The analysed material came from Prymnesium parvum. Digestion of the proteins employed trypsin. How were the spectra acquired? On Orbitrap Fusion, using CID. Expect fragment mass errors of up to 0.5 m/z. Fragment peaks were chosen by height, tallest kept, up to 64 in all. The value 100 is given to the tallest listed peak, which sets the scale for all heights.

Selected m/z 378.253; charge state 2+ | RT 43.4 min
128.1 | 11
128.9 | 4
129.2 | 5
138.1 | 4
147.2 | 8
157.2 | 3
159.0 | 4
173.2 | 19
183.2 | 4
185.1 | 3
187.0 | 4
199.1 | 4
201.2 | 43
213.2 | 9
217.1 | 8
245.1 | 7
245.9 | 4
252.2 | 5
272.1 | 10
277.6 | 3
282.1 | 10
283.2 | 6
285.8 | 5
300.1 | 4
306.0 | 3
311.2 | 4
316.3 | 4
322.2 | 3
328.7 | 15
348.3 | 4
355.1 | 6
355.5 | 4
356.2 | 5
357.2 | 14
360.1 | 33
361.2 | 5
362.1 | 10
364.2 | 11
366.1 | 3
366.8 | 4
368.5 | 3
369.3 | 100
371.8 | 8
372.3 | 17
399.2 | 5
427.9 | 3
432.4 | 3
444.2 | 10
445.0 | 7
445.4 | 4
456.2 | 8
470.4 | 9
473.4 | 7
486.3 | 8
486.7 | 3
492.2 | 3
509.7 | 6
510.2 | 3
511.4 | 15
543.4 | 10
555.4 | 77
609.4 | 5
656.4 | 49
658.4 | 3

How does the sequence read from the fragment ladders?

Precursor m/z 378.253 at 2+ works out to 754.491 Da neutral mass.

y series | from C-terminus | start H2O + H+ (19.018):
y1 147.2: +128.2 = K/Q
y3 357.2: +210.0 = a gap, perhaps L/I + P
y4 456.2: +99.0 = V
y5 555.4: +99.2 = V
y6 656.4: +101.0 = T
MH+ exceeds the last y ion by 99.1, corresponding to V

b ions, from the N-terminus, starting at a proton (1.007):
b2 201.2: +200.2 = a gap, perhaps A + E, or L/I + S, or T + V
b3 300.1: +98.9 = V
b4 399.2: +99.1 = V
b6 609.4: +210.2 = a gap, perhaps L/I + P
What is left from the last b ion to MH+ less water: 128.1 = K/Q

These steps get as far as VTVV[gap 210.2](K/Q), leaving the gaps open.

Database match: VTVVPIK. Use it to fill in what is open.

PI accounts for the 210.2 gap (calc. 210.137).
The peptide's calculated mass is 754.495 Da.

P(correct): 98%
Fragment ions:
* 147.2 = y1
* 357.2 = y3
* 456.2 = y4
* 555.4 = y5
* 656.4 = y6
* 328.7 = y6++
* 201.2 = b2
* 300.1 = b3
* 399.2 = b4
* 609.4 = b6
* 183.2 = b2-H2O
* 282.1 = b3-H2O
* 173.2 = a2
* 272.1 = a3
* 369.3 = parent-H2O++